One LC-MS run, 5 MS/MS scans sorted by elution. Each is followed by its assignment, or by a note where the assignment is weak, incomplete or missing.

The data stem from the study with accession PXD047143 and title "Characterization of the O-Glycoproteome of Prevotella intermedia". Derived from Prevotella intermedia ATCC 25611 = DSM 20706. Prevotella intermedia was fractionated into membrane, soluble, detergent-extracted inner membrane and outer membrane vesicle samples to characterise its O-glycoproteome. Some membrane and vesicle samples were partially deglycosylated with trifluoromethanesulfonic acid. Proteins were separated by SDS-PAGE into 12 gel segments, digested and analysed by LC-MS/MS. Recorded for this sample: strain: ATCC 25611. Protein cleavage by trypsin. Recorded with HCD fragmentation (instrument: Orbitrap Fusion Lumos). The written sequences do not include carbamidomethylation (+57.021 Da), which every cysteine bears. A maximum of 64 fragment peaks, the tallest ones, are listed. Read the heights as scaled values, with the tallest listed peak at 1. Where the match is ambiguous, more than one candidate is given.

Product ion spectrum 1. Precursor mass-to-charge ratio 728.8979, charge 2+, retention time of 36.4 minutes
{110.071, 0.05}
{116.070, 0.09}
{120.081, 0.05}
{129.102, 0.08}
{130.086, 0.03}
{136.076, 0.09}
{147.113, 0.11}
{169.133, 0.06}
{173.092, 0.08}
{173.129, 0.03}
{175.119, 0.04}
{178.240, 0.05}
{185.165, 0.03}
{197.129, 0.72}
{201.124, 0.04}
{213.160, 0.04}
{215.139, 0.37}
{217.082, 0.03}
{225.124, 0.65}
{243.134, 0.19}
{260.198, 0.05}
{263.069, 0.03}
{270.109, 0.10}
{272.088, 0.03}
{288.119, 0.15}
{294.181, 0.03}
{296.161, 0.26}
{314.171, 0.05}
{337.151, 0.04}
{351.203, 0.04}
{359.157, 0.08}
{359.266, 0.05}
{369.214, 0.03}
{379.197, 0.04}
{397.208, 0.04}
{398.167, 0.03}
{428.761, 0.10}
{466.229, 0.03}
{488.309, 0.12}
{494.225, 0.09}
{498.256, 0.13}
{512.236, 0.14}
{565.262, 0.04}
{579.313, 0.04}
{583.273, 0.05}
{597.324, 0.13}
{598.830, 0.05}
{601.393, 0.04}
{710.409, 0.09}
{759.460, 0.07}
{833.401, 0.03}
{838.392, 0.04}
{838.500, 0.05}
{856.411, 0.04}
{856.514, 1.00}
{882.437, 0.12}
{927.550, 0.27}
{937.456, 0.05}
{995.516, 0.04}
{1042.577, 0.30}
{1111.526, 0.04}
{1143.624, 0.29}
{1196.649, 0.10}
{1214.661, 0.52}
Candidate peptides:
- (ac)-TVATDAPGTIEVLK (prob. 0.60)
Precursor neutral mass: 1455.781 Da
Peak identities:
{110.071, 0.05} ?
{116.070, 0.09} a1
{120.081, 0.05} ?
{129.102, 0.08} y1-H2O
{130.086, 0.03} y1-NH3
{136.076, 0.09} ?
{147.113, 0.11} y1
{169.133, 0.06} ?
{173.092, 0.08} internal AT
{173.129, 0.03} ?
{175.119, 0.04} ?
{178.240, 0.05} ?
{185.165, 0.03} internal VL-CO
{197.129, 0.72} ?
{201.124, 0.04} ?
{213.160, 0.04} internal VL
{215.139, 0.37} a2
{217.082, 0.03} internal TD
{225.124, 0.65} b2-H2O
{243.134, 0.19} b2
{260.198, 0.05} y2
{263.069, 0.03} ?
{270.109, 0.10} internal ATD-H2O
{272.088, 0.03} ?
{288.119, 0.15} internal ATD
{294.181, 0.03} ?
{296.161, 0.26} b3-H2O
{314.171, 0.05} b3
{337.151, 0.04} ?
{351.203, 0.04} ?
{359.157, 0.08} internal ATDA
{359.266, 0.05} y3
{369.214, 0.03} internal PGTI
{379.197, 0.04} ?
{397.208, 0.04} b4-H2O
{398.167, 0.03} ?
{428.761, 0.10} y8++
{466.229, 0.03} ?
{488.309, 0.12} y4
{494.225, 0.09} ?
{498.256, 0.13} internal PGTIE
{512.236, 0.14} b5-H2O
{565.262, 0.04} ?
{579.313, 0.04} ?
{583.273, 0.05} b6-H2O
{597.324, 0.13} internal PGTIEV
{598.830, 0.05} y12-H2O++
{601.393, 0.04} y5
{710.409, 0.09} ?
{759.460, 0.07} y7
{833.401, 0.03} ?
{838.392, 0.04} b9-H2O
{838.500, 0.05} y8-H2O
{856.411, 0.04} b9
{856.514, 1.00} y8
{882.437, 0.12} ?
{927.550, 0.27} y9
{937.456, 0.05} ?
{995.516, 0.04} ?
{1042.577, 0.30} y10
{1111.526, 0.04} ?
{1143.624, 0.29} y11
{1196.649, 0.10} y12-H2O
{1214.661, 0.52} y12

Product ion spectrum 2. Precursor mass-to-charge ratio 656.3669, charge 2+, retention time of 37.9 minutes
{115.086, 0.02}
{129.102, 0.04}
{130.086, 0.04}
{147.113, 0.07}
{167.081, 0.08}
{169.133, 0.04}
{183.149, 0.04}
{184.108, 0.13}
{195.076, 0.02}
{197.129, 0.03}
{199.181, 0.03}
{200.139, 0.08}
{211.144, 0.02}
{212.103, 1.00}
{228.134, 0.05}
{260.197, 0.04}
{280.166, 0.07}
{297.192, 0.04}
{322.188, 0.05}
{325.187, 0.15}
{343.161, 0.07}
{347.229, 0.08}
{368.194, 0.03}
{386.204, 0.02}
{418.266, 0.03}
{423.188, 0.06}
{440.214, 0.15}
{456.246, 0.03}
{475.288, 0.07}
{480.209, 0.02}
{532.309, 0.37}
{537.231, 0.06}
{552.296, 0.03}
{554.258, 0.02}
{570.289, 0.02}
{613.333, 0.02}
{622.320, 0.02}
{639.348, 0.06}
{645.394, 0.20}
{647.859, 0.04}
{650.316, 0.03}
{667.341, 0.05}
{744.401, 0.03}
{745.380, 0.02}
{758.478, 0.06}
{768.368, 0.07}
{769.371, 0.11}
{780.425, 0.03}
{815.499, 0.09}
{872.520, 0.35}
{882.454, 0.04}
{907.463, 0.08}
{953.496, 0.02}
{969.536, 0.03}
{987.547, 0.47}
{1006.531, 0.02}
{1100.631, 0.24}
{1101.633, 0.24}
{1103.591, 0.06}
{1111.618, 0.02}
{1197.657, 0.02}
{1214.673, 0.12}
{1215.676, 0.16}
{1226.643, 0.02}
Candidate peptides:
- PNIDGGLIGGASLK (prob. 0.99)
Precursor mass error: -0.1 ppm | Protein's organism: Prevotella intermedia | Precursor neutral mass: 1310.719 Da
Peak identities:
{115.086, 0.02} ?
{129.102, 0.04} y1-H2O
{130.086, 0.04} y1-NH3
{147.113, 0.07} y1
{167.081, 0.08} ?
{169.133, 0.04} ?
{183.149, 0.04} ?
{184.108, 0.13} a2
{195.076, 0.02} b2-NH3
{197.129, 0.03} ?
{199.181, 0.03} ?
{200.139, 0.08} internal NI-CO
{211.144, 0.02} ?
{212.103, 1.00} b2
{228.134, 0.05} internal NI
{260.197, 0.04} y2
{280.166, 0.07} ?
{297.192, 0.04} a3
{322.188, 0.05} ?
{325.187, 0.15} b3
{343.161, 0.07} internal NID
{347.229, 0.08} y3
{368.194, 0.03} ?
{386.204, 0.02} ?
{418.266, 0.03} y4
{423.188, 0.06} b4-NH3
{440.214, 0.15} b4
{456.246, 0.03} ?
{475.288, 0.07} y5
{480.209, 0.02} b5-NH3
{532.309, 0.37} y6
{537.231, 0.06} b6-NH3
{552.296, 0.03} ?
{554.258, 0.02} b6
{570.289, 0.02} ?
{613.333, 0.02} ?
{622.320, 0.02} ?
{639.348, 0.06} a7
{645.394, 0.20} y7
{647.859, 0.04} parent-NH3++
{650.316, 0.03} b7-NH3
{667.341, 0.05} b7
{744.401, 0.03} ?
{745.380, 0.02} ?
{758.478, 0.06} y8
{768.368, 0.07} ?
{769.371, 0.11} ?
{780.425, 0.03} b8
{815.499, 0.09} y9
{872.520, 0.35} y10
{882.454, 0.04} ?
{907.463, 0.08} ?
{953.496, 0.02} ?
{969.536, 0.03} y11-H2O
{987.547, 0.47} y11
{1006.531, 0.02} ?
{1100.631, 0.24} y12
{1101.633, 0.24} y12 13C
{1103.591, 0.06} ?
{1111.618, 0.02} ?
{1197.657, 0.02} y13-NH3
{1214.673, 0.12} y13
{1215.676, 0.16} y13 13C
{1226.643, 0.02} ?

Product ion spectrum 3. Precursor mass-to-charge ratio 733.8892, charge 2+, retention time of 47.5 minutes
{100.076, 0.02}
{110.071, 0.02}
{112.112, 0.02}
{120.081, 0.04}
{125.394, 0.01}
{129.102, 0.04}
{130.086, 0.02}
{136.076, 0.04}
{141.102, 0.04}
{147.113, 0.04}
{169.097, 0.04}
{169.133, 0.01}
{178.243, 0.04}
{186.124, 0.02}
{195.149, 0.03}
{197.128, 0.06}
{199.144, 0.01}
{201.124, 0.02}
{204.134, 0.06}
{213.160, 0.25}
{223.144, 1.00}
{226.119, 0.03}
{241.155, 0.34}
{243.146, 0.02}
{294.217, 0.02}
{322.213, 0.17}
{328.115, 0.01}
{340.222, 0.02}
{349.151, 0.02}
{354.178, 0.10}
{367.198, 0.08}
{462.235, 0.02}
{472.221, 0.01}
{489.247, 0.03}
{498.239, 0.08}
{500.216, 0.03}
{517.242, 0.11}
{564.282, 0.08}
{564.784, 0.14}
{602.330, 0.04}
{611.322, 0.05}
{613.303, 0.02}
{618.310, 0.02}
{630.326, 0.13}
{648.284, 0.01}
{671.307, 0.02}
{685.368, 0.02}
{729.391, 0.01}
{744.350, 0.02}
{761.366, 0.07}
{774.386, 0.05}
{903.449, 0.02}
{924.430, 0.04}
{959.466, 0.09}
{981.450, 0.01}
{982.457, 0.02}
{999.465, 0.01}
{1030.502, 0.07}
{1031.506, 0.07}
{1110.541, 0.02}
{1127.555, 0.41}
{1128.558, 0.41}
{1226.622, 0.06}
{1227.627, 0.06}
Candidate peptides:
- (+26)-ITVPAGQYIMYGK (prob. 0.85)
Precursor mass error: -0.1 ppm | Precursor neutral mass: 1465.764 Da
Peak identities:
{100.076, 0.02} ?
{110.071, 0.02} ?
{112.112, 0.02} a1
{120.081, 0.04} ?
{125.394, 0.01} ?
{129.102, 0.04} y1-H2O
{130.086, 0.02} y1-NH3
{136.076, 0.04} Imm-Y
{141.102, 0.04} internal PA-CO
{147.113, 0.04} y1
{169.097, 0.04} internal PA
{169.133, 0.01} internal VP-CO
{178.243, 0.04} ?
{186.124, 0.02} y2-H2O
{195.149, 0.03} ?
{197.128, 0.06} internal VP
{199.144, 0.01} ?
{201.124, 0.02} internal TV
{204.134, 0.06} y2
{213.160, 0.25} a2
{223.144, 1.00} b2-H2O
{226.119, 0.03} internal PAG
{241.155, 0.34} b2
{243.146, 0.02} ?
{294.217, 0.02} ?
{322.213, 0.17} b3-H2O
{328.115, 0.01} ?
{340.222, 0.02} b3
{349.151, 0.02} internal GQY
{354.178, 0.10} internal PAGQ
{367.198, 0.08} y3
{462.235, 0.02} internal GQYI
{472.221, 0.01} ?
{489.247, 0.03} ?
{498.239, 0.08} y4
{500.216, 0.03} ?
{517.242, 0.11} internal PAGQY
{564.282, 0.08} y10++
{564.784, 0.14} ?
{602.330, 0.04} ?
{611.322, 0.05} y5
{613.303, 0.02} ?
{618.310, 0.02} ?
{630.326, 0.13} internal PAGQYI
{648.284, 0.01} ?
{671.307, 0.02} ?
{685.368, 0.02} ?
{729.391, 0.01} ?
{744.350, 0.02} ?
{761.366, 0.07} ?
{774.386, 0.05} y6
{903.449, 0.02} ?
{924.430, 0.04} ?
{959.466, 0.09} y8
{981.450, 0.01} ?
{982.457, 0.02} ?
{999.465, 0.01} ?
{1030.502, 0.07} y9
{1031.506, 0.07} y9 13C
{1110.541, 0.02} ?
{1127.555, 0.41} y10
{1128.558, 0.41} y10 13C
{1226.622, 0.06} y11
{1227.627, 0.06} y11 13C

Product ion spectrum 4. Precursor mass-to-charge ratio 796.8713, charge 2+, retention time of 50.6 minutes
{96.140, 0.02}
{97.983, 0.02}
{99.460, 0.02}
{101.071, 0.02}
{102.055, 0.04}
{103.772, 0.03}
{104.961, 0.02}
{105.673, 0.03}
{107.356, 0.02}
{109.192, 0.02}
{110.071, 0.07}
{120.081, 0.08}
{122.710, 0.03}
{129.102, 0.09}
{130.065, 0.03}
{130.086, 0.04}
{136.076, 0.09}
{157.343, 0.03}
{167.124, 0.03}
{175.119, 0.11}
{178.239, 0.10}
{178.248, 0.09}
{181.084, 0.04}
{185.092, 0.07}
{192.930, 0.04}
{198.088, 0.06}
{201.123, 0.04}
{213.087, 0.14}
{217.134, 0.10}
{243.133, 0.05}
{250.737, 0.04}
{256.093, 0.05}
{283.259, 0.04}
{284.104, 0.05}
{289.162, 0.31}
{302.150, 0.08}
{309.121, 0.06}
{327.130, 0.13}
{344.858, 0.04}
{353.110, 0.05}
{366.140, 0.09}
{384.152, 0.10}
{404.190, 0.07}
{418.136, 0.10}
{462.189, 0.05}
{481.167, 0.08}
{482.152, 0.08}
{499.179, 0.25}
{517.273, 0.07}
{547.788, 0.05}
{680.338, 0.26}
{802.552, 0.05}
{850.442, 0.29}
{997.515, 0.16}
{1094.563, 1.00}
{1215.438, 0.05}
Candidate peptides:
- (+26)-EGNGDPFGLYLDGGR (prob. 0.85)
Precursor mass error: +0.9 ppm | Precursor neutral mass: 1591.728 Da
Peak identities:
{96.140, 0.02} ?
{97.983, 0.02} ?
{99.460, 0.02} ?
{101.071, 0.02} ?
{102.055, 0.04} Imm-E
{103.772, 0.03} ?
{104.961, 0.02} ?
{105.673, 0.03} ?
{107.356, 0.02} ?
{109.192, 0.02} ?
{110.071, 0.07} ?
{120.081, 0.08} Imm-F
{122.710, 0.03} ?
{129.102, 0.09} ?
{130.065, 0.03} ?
{130.086, 0.04} ?
{136.076, 0.09} Imm-Y
{157.343, 0.03} ?
{167.124, 0.03} ?
{175.119, 0.11} y1
{178.239, 0.10} ?
{178.248, 0.09} ?
{181.084, 0.04} ?
{185.092, 0.07} a2
{192.930, 0.04} ?
{198.088, 0.06} ?
{201.123, 0.04} ?
{213.087, 0.14} b2
{217.134, 0.10} ?
{243.133, 0.05} ?
{250.737, 0.04} ?
{256.093, 0.05} ?
{283.259, 0.04} ?
{284.104, 0.05} ?
{289.162, 0.31} y3
{302.150, 0.08} internal PFG
{309.121, 0.06} b3-H2O
{327.130, 0.13} b3
{344.858, 0.04} ?
{353.110, 0.05} ?
{366.140, 0.09} b4-H2O
{384.152, 0.10} b4
{404.190, 0.07} y4
{418.136, 0.10} ?
{462.189, 0.05} ?
{481.167, 0.08} b5-H2O
{482.152, 0.08} b5-NH3
{499.179, 0.25} b5
{517.273, 0.07} y5
{547.788, 0.05} y10++
{680.338, 0.26} y6
{802.552, 0.05} ?
{850.442, 0.29} y8
{997.515, 0.16} y9
{1094.563, 1.00} y10
{1215.438, 0.05} ?

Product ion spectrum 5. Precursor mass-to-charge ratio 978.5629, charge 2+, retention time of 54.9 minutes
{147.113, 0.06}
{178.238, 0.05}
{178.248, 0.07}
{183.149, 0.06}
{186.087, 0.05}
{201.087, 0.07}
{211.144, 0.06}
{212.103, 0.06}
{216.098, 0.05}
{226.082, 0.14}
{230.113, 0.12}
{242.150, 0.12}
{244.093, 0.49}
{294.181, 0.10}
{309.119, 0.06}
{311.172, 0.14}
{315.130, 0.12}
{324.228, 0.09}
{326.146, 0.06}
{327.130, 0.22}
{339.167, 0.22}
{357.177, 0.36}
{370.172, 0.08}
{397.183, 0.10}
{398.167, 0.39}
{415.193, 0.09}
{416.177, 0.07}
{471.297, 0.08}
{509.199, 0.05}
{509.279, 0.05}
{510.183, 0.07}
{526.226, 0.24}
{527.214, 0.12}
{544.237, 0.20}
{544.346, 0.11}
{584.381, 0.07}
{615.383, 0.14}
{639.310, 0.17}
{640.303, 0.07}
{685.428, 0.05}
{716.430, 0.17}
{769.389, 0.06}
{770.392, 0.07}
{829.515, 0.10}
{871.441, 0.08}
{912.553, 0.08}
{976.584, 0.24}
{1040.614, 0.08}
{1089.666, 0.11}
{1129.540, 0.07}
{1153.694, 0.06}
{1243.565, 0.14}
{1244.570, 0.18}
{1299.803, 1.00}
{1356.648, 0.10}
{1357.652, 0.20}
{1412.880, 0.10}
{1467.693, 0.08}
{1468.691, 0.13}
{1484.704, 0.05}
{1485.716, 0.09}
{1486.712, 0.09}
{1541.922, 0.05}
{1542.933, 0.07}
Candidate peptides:
- QTNAEIPIIFLTAK(fo)QLK (prob. 0.90)
Precursor mass error: +1.1 ppm | Precursor neutral mass: 1955.111 Da
Peak identities:
{147.113, 0.06} y1
{178.238, 0.05} ?
{178.248, 0.07} ?
{183.149, 0.06} internal IP-CO
{186.087, 0.05} internal NA
{201.087, 0.07} internal AE
{211.144, 0.06} internal IP
{212.103, 0.06} b2-H2O
{216.098, 0.05} internal TN
{226.082, 0.14} ?
{230.113, 0.12} b2
{242.150, 0.12} internal QL
{244.093, 0.49} ?
{294.181, 0.10} ?
{309.119, 0.06} ?
{311.172, 0.14} ?
{315.130, 0.12} internal NAE
{324.228, 0.09} internal IPI
{326.146, 0.06} b3-H2O
{327.130, 0.22} b3-NH3
{339.167, 0.22} ?
{357.177, 0.36} ?
{370.172, 0.08} ?
{397.183, 0.10} b4-H2O
{398.167, 0.39} b4-NH3
{415.193, 0.09} b4
{416.177, 0.07} internal TNAE
{471.297, 0.08} internal PIIF
{509.199, 0.05} ?
{509.279, 0.05} ?
{510.183, 0.07} ?
{526.226, 0.24} b5-H2O
{527.214, 0.12} b5-NH3
{544.237, 0.20} b5
{544.346, 0.11} y4
{584.381, 0.07} internal PIIFL
{615.383, 0.14} y5
{639.310, 0.17} b6-H2O
{640.303, 0.07} ?
{685.428, 0.05} internal PIIFLT
{716.430, 0.17} y6
{769.389, 0.06} ?
{770.392, 0.07} ?
{829.515, 0.10} y7
{871.441, 0.08} ?
{912.553, 0.08} ?
{976.584, 0.24} y8
{1040.614, 0.08} ?
{1089.666, 0.11} y9
{1129.540, 0.07} ?
{1153.694, 0.06} ?
{1243.565, 0.14} ?
{1244.570, 0.18} ?
{1299.803, 1.00} y11
{1356.648, 0.10} ?
{1357.652, 0.20} ?
{1412.880, 0.10} y12
{1467.693, 0.08} ?
{1468.691, 0.13} ?
{1484.704, 0.05} ?
{1485.716, 0.09} ?
{1486.712, 0.09} ?
{1541.922, 0.05} y13
{1542.933, 0.07} y13 13C